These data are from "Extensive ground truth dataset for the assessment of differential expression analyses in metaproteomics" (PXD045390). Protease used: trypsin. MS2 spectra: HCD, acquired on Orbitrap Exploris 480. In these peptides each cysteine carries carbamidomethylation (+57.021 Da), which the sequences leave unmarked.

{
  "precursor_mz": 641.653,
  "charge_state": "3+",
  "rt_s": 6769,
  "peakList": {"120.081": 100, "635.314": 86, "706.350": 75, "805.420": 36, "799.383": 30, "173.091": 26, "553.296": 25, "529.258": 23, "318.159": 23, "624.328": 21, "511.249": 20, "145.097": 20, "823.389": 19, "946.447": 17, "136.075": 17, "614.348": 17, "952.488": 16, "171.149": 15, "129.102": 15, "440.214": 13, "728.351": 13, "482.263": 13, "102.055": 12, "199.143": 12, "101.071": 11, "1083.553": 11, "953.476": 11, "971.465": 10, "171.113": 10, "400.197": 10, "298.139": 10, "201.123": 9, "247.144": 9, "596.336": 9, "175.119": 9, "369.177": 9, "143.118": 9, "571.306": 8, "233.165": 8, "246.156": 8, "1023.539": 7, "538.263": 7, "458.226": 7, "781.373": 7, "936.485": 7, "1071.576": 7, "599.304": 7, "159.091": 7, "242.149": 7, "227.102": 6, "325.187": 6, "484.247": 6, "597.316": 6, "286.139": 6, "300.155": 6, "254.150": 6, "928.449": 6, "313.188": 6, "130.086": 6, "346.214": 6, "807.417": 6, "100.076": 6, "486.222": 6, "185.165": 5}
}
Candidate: ATPEASTLEAFVAPYEAR 99%
Elemental formula: C86H131N21O29
Matched intensity: 55%
Bond coverage: 8 of 17
Measured neutral mass: 1921.937 Da
Assignments: 120.081 F immonium; 635.314 y5; 706.350 y6; 805.420 y7; 173.091 b2; 318.159 y5++; 624.328 y11-H2O++; 145.097 a2; 136.075 Y immonium; 952.488 y8; 102.055 E immonium; 971.465 b10; 171.113 internal VA; 298.139 internal PEA; 247.144 internal FV; 175.119 y1; 143.118 internal VA-CO; 246.156 y2; 538.263 y4; 599.304 internal PEASTL; 242.149 a3; 227.102 internal PE; 486.222 internal PEAST